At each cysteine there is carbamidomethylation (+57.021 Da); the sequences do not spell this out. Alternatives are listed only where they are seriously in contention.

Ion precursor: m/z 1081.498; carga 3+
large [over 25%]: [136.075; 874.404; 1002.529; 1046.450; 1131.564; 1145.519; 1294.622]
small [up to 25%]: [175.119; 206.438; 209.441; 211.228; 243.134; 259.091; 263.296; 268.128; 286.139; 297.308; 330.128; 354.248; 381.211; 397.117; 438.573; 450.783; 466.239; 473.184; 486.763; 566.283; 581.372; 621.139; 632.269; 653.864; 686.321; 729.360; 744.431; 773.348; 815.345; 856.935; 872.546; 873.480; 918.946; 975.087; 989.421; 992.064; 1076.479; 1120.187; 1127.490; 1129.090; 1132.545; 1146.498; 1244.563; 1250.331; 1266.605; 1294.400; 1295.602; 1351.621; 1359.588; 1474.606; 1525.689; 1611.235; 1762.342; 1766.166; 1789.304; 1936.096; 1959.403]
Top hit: [+42.0106]-AIKQVYEEEYGSSLEDDVVGDTSGYYQR
Match confidence: good, 90%
Mods: acetylation on the N-terminus
Chemical formula: C141H208N34O54
Share of listed intensity explained: 45%
Bond coverage: 12 of 27
Measured neutral mass: 3241.472 Da
Matched peaks:
mz,ion
1046.450,y9
1145.519,y10
874.404,y7
136.075,immonium Y
175.119,y1
1295.602,b10
773.348,y6
466.239,y3
1359.588,y12
1132.545,b9
1244.563,y11
330.128,internal-DDV
989.421,y8
473.184,internal-LEDD
1127.490,y10-H2O
686.321,y5
1525.689,b27-H2O++

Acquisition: This one is from Homo sapiens. The sample: clinical group: histologically normal; time: adult; material: kidney; extract: SDS-PAGE gel protein fractionation; method: gel fractionation, LTQ Orbitrap Elite; fraction: 25. Enzyme: trypsin. These are HCD spectra.